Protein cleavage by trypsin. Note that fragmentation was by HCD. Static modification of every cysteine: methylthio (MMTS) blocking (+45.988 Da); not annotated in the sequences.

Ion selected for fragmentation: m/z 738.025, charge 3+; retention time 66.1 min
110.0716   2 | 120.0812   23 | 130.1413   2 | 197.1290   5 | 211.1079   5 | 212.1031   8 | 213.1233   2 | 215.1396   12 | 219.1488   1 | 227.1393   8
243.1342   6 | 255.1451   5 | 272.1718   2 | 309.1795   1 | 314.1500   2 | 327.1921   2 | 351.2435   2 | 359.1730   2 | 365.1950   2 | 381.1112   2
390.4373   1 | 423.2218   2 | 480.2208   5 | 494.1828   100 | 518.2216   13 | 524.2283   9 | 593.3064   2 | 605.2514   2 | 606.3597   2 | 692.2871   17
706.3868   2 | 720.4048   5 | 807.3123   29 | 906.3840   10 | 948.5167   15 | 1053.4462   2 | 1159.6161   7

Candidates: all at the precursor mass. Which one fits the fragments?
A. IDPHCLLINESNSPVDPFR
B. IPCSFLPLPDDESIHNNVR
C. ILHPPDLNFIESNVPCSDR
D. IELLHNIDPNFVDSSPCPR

Answer: D
Matched ions (b and y): 0 for A, 0 for B, 0 for C and 12 for D.

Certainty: 0.99
Matched peaks:
* 272.1718 = y2+
* 518.2216 = y4+
* 605.2514 = y5+
* 692.2871 = y6+
* 807.3123 = y7+
* 906.3840 = y8+
* 1053.4462 = y9+
* 243.1342 = b2+
* 606.3597 = b5+
* 720.4048 = b6+
* 948.5167 = b8+
* 1159.6161 = b10+
* 255.1451 = y2-NH3+
* 215.1396 = a2+
* 212.1031 = internal-PN
* 359.1730 = internal-PNF
* 365.1950 = internal-LHN
* 480.2208 = internal-HNID
* 110.0716 = H immonium
* 120.0812 = F immonium